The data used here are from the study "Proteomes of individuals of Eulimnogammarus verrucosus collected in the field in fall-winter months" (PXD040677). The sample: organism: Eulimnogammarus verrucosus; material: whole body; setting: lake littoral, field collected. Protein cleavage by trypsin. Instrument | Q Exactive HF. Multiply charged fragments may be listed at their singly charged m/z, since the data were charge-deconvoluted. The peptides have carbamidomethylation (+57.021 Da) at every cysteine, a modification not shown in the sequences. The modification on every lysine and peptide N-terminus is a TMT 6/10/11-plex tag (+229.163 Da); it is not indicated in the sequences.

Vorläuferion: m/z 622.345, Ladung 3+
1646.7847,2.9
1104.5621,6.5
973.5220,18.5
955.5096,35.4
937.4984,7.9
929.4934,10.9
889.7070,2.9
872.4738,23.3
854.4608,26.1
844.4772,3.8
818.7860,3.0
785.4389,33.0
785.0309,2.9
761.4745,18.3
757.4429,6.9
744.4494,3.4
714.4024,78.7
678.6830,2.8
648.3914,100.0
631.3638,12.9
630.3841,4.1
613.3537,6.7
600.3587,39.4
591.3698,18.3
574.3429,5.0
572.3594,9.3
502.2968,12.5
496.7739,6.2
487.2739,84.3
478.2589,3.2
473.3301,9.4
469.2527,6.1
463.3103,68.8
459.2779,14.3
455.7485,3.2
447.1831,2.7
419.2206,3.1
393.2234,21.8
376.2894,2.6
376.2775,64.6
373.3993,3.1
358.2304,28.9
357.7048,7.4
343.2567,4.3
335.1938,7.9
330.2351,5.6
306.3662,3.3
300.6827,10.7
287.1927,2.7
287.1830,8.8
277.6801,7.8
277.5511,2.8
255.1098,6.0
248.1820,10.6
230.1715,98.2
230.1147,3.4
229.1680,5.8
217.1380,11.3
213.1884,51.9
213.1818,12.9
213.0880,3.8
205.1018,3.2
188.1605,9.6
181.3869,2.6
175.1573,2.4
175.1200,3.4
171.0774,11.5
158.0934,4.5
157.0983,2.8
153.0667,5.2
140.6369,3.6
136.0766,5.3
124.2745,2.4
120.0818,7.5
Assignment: QELNAATM(ox)LGQSK
P(correct): 99%
Molecular formula: C73[13C]8H139N19[15N]2O26S; Backbone bonds with an ion: 10 of 12; Precursor neutral mass: 1864.013 Da
Peak assignments: whole tag at 230.1715, y3-H2O++ at 287.1830, a1+ at 330.2351, b1+ at 358.2304, y1+ at 376.2775, a2+ at 459.2779, y2+ at 463.3103, b2+ at 487.2739, y7-NH3++ at 496.7739, a3+ at 572.3594, y3-NH3+ at 574.3429, y3+ at 591.3698, b3+ at 600.3587, y4-H2O+ at 630.3841, y4-NH3+ at 631.3638, y4+ at 648.3914, b4+ at 714.4024, y5-NH3+ at 744.4494, a5+ at 757.4429, y5+ at 761.4745, b5+ at 785.4389, b8+ at 1104.5621